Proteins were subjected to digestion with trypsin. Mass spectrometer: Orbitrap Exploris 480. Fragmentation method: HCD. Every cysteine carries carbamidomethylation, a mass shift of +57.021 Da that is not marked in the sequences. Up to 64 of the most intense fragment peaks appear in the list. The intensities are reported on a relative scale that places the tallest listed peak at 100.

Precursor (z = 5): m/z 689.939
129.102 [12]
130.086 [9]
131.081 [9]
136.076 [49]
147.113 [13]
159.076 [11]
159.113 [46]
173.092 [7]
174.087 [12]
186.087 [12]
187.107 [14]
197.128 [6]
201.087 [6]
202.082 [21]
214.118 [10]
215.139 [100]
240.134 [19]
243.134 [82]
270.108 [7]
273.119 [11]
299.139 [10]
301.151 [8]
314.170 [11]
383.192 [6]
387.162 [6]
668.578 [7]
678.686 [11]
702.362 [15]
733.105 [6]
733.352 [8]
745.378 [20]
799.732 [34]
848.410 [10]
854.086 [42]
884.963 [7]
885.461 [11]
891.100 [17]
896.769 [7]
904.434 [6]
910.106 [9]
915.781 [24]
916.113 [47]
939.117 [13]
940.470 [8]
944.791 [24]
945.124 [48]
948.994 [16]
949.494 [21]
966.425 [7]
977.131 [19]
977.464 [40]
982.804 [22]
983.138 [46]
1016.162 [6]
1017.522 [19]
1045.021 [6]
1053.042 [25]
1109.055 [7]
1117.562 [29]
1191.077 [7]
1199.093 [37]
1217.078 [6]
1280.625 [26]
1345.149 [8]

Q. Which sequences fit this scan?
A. LEASVNSGQYYEAHQMYRTLYFRYLSQK 0.99

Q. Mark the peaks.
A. 215.139 a(2) | 243.134 b(2) | 136.076 Imm-Y | 945.124 y(22)+++ isotope | 916.113 y(21)+++ isotope | 983.138 y(23)+++ isotope | 159.113 internal SV-CO | 854.086 y(19)+++ | 1199.093 y(18)++ | 799.732 y(18)+++ | 1117.562 y(17)++ | 1280.625 y(19)++ | 1053.042 y(16)++ | 944.791 y(22)+++ | 915.781 y(21)+++ | 982.804 y(23)+++ | 949.494 y(14)++ isotope | 202.082 internal NS | 745.378 y(17)+++ | 1017.522 y(15)++ | 948.994 y(14)++ | 702.362 y(16)+++ | 187.107 internal SV | 147.113 y(1) | 129.102 y(1)-H2O | 186.087 internal GQ | 174.087 internal NS-CO | 273.119 internal SGQ | 159.076 internal AS | 885.461 y(13)++ isotope | 678.686 y(15)+++ | 314.170 b(3) | 214.118 internal VN | 131.081 internal AS-CO | 130.086 y(1)-NH3 | 301.151 internal SVN | 884.963 y(13)++ | 896.769 y(20)+++ | 173.092 y(3)-NH3++ | 1109.055 y(17)-NH3++ | 383.192 b(4)-H2O | 387.162 internal NSGQ | 201.087 internal EA